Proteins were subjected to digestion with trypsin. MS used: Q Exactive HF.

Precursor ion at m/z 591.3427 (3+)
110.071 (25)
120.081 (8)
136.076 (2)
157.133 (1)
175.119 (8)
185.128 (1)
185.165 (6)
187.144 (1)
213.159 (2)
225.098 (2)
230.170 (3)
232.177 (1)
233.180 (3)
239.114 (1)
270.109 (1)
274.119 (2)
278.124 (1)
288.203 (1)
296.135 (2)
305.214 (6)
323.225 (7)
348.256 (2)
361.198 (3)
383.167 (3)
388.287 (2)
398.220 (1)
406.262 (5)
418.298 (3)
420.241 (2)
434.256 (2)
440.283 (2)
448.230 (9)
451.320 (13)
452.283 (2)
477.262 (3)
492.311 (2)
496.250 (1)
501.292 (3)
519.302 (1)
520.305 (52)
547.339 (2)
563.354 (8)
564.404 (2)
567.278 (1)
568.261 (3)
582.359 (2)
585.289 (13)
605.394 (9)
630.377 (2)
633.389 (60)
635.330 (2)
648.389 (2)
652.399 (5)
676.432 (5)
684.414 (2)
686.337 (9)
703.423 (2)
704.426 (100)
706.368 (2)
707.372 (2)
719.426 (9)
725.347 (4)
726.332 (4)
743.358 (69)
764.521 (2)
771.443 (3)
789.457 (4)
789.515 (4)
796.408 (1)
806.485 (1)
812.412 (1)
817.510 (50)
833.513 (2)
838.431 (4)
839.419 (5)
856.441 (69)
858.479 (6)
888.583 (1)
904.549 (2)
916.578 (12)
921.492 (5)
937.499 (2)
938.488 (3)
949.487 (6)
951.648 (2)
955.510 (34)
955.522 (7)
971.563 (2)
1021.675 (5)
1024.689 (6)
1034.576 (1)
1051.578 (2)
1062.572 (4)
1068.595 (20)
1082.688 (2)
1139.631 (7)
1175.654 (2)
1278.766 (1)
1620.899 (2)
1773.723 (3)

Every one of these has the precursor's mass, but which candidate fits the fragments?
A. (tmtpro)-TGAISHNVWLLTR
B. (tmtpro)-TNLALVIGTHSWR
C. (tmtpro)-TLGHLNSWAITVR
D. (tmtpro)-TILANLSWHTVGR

B, i.e. (tmtpro)-TNLALVIGTHSWR.

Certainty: 99%
Fragment annotation: 175.119 [y1], 361.198 [y2], 448.230 [y3], 585.289 [y4], 686.337 [y5], 743.358 [y6], 856.441 [y7], 955.510 [y8], 1068.595 [y9], 1139.631 [y10], 406.262 [b1], 520.305 [b2], 633.389 [b3], 704.426 [b4], 817.510 [b5], 916.578 [b6], 567.278 [y4-H2O], 568.261 [y4-NH3], 725.347 [y6-H2O], 726.332 [y6-NH3], 838.431 [y7-H2O], 839.419 [y7-NH3], 937.499 [y8-H2O], 938.488 [y8-NH3], 492.311 [a2], 605.394 [a3], 676.432 [a4], 789.515 [a5], 888.583 [a6], 157.133 [internal LA-CO], 185.128 [internal LA], 185.165 [internal LV-CO], 213.159 [internal LV], 225.098 [internal HS], 239.114 [internal TH], 274.119 [internal SW], 278.124 [internal GTH-H2O], 296.135 [internal GTH], 383.167 [internal GTHS], 110.071 [Imm-H], 305.214 [whole tag]